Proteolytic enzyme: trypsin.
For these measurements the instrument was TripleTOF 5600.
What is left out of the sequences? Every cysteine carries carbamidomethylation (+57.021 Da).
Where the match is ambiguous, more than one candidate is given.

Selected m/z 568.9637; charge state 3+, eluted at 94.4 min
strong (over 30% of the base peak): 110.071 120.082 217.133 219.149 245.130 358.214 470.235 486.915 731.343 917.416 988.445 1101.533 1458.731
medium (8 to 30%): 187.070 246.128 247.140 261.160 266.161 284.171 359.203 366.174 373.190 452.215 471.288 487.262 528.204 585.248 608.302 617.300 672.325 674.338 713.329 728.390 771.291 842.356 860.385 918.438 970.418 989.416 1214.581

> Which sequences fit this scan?
- FVPFIIAGEGGFGEHK - 0.99

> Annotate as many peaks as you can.
m/z 110.071: imm(H)
m/z 120.082: imm(F)
m/z 187.070: int(GE)
m/z 217.133: int(PF-CO)
m/z 219.149: a2
m/z 245.130: int(PF)
m/z 247.140: b2
m/z 261.160: int(FI)
m/z 266.161: y2-H2O
m/z 284.171: y2
m/z 358.214: int(PFI)
m/z 366.174: y7^2+
m/z 470.235: y4
m/z 486.915: y14^3+
m/z 617.300: y5
m/z 713.329: y7-H2O
m/z 731.343: y7
m/z 860.385: y8
m/z 917.416: y9
m/z 988.445: y10
m/z 1101.533: y11
m/z 1458.731: y14